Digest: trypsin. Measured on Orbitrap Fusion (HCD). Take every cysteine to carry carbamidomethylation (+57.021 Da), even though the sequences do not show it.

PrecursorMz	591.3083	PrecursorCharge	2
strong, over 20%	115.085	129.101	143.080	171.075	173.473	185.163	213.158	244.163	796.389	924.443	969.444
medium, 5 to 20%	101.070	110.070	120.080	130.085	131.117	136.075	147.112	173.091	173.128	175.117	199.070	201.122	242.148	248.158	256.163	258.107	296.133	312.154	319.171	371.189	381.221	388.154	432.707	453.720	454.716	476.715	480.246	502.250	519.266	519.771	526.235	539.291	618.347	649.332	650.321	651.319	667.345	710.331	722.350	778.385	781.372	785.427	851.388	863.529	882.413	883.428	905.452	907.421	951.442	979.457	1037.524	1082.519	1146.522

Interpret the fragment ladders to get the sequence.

The precursor ion at m/z 591.3083 carries charge 2+, so its neutral mass is 1180.602 Da.

y fragments, read from the C-terminus, starting with one water and one proton (19.018):
y1 147.112: +128.094 = K
y2 248.158: +101.046 = T
y4 480.246: +232.088 = a mass that would fit M + T
y6 710.331: +230.085 = a mass that would fit E + T
y7 781.372: +71.041 = A
y8 882.413: +101.041 = T
y9 969.444: +87.031 = S
y10 1082.519: +113.075 = L/I
Interval from the last y ion to the full peptide (MH+): 99.09 = V

Result: VLSTA[230.085][232.088]TK, incomplete where a mass is shown. Read L as L or I.

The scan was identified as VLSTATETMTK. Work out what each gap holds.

TE weighs 230.090, for the gap of 230.085.
TM weighs 232.088, for the gap of 232.088.
Whole peptide: calculated 1180.601 Da, measured 1180.602.

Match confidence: high, 99%
Peaks accounted for: {"147.112": "y1", "248.158": "y2", "480.246": "y4", "710.331": "y6", "781.372": "y7", "882.413": "y8", "969.444": "y9", "1082.519": "y10", "213.158": "b2", "129.101": "y1-H2O", "130.085": "y1-NH3", "432.707": "y8-H2O++", "951.442": "y9-H2O", "476.715": "y9-NH3++", "185.163": "a2"}